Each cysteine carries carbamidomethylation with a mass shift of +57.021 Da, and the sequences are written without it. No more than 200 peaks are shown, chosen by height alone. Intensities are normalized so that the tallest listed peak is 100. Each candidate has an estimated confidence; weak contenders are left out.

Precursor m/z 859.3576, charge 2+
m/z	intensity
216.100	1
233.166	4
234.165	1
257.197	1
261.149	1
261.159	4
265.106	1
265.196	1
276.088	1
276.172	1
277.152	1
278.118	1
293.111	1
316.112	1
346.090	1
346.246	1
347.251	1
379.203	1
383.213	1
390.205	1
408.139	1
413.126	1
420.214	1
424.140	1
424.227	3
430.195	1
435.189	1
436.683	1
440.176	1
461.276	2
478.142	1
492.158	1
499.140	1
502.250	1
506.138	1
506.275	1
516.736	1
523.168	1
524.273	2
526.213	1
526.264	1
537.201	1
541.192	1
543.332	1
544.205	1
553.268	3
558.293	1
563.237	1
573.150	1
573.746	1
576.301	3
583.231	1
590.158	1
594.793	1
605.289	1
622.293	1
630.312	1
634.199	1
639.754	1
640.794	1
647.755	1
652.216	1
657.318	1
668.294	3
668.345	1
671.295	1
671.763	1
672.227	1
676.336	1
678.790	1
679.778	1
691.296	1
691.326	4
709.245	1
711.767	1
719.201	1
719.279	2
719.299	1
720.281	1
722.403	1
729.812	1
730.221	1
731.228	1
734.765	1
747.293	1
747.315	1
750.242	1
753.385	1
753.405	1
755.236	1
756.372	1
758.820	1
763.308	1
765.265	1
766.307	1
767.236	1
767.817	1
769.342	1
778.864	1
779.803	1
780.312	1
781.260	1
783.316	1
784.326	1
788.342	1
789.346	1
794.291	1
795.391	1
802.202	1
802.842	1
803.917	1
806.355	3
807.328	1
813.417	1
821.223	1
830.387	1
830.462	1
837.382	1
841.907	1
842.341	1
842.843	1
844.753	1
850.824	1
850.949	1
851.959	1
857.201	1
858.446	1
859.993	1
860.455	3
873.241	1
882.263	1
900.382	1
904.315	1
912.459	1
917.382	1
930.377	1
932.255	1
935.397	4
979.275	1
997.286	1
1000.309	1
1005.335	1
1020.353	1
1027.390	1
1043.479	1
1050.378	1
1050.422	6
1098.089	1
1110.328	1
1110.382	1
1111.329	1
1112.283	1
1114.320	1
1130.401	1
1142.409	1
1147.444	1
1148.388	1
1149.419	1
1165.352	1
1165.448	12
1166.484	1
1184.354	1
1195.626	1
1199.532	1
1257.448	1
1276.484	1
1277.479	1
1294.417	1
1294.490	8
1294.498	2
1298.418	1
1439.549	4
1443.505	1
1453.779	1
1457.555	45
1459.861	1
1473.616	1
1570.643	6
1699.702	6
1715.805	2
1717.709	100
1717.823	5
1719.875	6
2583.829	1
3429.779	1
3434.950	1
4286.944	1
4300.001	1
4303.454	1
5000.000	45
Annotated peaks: 576.301 y(5) | 691.326 y(6) | 806.355 y(7) | 1165.448 y(10) | 583.231 y(10) 2+ | 1294.490 y(11) | 647.755 y(11) 2+ | 1457.555 y(12) | 1570.643 y(13) | 261.159 b(2) | 424.227 b(3) | 553.268 b(4) | 1027.390 b(8) | 1142.409 b(9) | 1443.505 b(12) | 257.197 y(2)-H2O | 558.293 y(5)-H2O | 788.342 y(7)-H2O | 1147.444 y(10)-H2O | 1276.484 y(11)-H2O | 1439.549 y(12)-H2O | 233.166 a(2) | 1717.709 parent | 346.090 int DDD | 430.195 int EDGK | 789.346 y(7)-H2O isotope | 1277.479 y(11)-H2O isotope
Ranked matches:
1. FIYEEDDDDEDGKK, probability 65%
2. FIYEDEDDDEDGKK, probability 35%
The order of two neighbouring residues is in doubt.
Precursor neutral mass: 1716.701 Da

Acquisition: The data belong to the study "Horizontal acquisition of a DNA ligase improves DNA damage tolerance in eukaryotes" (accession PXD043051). The sample is from Adineta vaga. The digesting enzyme was trypsin. Measured on timsTOF Pro.